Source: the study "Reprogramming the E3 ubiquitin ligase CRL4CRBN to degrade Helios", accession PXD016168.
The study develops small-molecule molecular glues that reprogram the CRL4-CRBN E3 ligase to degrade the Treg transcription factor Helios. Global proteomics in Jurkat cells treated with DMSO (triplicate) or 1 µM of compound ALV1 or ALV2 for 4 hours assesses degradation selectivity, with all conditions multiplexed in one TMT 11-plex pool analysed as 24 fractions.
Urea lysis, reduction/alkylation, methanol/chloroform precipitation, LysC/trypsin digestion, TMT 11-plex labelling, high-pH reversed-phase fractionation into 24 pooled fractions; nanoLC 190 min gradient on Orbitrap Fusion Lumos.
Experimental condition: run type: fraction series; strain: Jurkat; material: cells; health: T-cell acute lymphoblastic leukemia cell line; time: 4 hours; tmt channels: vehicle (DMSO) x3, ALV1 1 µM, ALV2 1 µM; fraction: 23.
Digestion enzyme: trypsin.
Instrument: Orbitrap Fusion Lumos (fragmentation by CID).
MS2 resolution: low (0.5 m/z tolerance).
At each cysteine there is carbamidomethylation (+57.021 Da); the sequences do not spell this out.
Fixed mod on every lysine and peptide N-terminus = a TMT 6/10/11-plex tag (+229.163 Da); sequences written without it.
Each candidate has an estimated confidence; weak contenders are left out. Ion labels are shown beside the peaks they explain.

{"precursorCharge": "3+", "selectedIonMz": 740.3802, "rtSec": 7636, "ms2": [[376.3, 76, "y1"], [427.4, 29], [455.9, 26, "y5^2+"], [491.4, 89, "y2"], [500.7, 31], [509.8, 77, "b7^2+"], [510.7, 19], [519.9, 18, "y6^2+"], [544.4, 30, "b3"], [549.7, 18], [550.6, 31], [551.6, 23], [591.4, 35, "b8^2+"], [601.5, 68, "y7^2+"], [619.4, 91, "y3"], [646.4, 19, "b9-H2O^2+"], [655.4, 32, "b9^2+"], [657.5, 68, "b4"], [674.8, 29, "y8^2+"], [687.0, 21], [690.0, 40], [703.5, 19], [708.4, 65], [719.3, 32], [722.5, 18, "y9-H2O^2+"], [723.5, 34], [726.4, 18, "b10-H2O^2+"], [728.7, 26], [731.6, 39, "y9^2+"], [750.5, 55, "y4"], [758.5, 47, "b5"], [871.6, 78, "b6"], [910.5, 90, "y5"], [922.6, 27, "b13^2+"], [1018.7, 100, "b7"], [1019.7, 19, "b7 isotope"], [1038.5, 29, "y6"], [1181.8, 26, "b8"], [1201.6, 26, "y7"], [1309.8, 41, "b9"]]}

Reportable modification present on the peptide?
The answer is yes: oxidation on M7.

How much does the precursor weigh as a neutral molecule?
Taking the proton mass 1.00728 off the m/z and then multiplying by 3 gives 2218.119 Da.

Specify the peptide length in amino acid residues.
Number of residues: 14.

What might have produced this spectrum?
{"SNILTLM(ox)YQCMQDK": "99%"}

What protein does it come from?
Transportin-1 (TNPO1, Q92973), residues 674 to 687.